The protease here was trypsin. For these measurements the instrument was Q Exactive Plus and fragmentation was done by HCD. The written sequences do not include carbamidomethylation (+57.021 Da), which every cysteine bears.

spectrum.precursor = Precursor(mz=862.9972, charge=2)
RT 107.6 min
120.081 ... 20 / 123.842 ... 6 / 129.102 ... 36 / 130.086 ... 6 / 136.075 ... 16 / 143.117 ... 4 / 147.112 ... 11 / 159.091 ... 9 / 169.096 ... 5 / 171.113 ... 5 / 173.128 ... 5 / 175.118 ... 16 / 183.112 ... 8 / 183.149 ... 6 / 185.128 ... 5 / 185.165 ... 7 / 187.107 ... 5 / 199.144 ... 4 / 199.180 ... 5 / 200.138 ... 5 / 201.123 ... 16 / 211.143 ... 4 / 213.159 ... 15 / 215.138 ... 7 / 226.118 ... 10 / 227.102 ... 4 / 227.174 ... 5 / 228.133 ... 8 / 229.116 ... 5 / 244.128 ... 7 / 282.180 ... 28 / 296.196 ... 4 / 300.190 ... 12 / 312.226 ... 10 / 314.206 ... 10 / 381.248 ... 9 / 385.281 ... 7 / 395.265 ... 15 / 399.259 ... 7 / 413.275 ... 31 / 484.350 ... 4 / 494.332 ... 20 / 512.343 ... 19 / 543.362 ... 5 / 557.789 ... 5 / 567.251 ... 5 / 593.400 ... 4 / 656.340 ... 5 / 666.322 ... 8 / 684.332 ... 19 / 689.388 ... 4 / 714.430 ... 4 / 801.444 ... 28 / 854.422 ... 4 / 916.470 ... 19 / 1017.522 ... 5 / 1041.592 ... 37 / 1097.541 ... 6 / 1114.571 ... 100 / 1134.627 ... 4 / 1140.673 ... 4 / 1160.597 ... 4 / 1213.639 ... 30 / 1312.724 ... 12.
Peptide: VTVLVVPTN(+0.98)EELAIAR, 0.99
PTMs: deamidation on N9
Explained intensity: 58%
What each peak is: [(173.128, "a2"), (175.118, "y1"), (183.112, "b2-H2O"), (185.128, "int(LA)"), (185.165, "int(VL-CO)"), (199.144, "int(VV)"), (201.123, "b2"), (213.159, "int(VL)"), (282.180, "b3-H2O"), (296.196, "int(VVP)"), (300.190, "b3"), (312.226, "int(VLV)"), (314.206, "int(TVL)"), (385.281, "a4"), (395.265, "b4-H2O"), (413.275, "b4"), (484.350, "a5"), (494.332, "b5-H2O"), (512.343, "b5"), (543.362, "y5"), (557.789, "y10²⁺"), (593.400, "b6-H2O"), (801.444, "y7"), (916.470, "y8"), (1017.522, "y9"), (1097.541, "y10-NH3"), (1114.571, "y10"), (1213.639, "y11")]